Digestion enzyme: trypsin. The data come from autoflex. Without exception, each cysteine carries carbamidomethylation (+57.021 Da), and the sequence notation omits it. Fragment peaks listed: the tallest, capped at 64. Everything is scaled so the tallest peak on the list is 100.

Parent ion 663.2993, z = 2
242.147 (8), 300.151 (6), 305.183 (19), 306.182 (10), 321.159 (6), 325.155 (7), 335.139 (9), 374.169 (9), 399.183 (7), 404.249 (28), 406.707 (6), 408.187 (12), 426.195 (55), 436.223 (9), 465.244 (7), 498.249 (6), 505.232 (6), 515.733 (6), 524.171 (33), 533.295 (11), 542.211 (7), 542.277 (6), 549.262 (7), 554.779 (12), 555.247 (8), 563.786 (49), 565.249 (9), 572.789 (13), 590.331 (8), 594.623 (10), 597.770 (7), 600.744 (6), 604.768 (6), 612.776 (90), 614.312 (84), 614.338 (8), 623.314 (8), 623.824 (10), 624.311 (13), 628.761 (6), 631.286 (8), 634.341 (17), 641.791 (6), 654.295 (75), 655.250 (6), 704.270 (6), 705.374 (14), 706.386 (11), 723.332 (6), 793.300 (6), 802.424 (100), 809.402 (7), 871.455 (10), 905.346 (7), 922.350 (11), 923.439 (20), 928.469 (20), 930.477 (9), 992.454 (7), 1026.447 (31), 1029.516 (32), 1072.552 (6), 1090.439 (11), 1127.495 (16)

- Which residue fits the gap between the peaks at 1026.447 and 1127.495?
  Here the gap is 101.048, a match for threonine (T) with its residue mass of 101.048.

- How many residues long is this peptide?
  13 amino acid residues.

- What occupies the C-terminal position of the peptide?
  K (lysine).

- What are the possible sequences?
  TPTGS(ph)PATEVSAK (prob. 99%)

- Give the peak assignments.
  300.15 b3
305.18 y3
399.18 int PATE
404.25 y4
426.20 b5-H3PO4
436.22 y9-H3PO4^2
524.17 b5
533.30 y5
555.25 y11-H2O^2
563.79 y12-H3PO4^2
612.78 y12^2
614.31 prec-H3PO4^2
634.34 y6
654.30 prec-H2O^2
705.37 y7
793.30 b8
802.42 y8
871.46 y9-H3PO4
922.35 b9
923.44 b10-H3PO4
928.47 y10-H3PO4
1026.45 y10
1029.52 y11-H3PO4
1090.44 b11-H2O
1127.50 y11

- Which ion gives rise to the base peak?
  The peak at m/z 802.424 comes from y8, that is, the last 8 residues (PATEVSAK), charge 1+.

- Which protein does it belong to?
  Lysine-specific demethylase 2B (KDM2B, Q8NHM5), residues 493 to 505.

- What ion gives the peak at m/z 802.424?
  m/z 802.424, ion y8, the last 8 residues (PATEVSAK), charge 1+.

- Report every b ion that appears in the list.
  b3, b5, b8 and b9.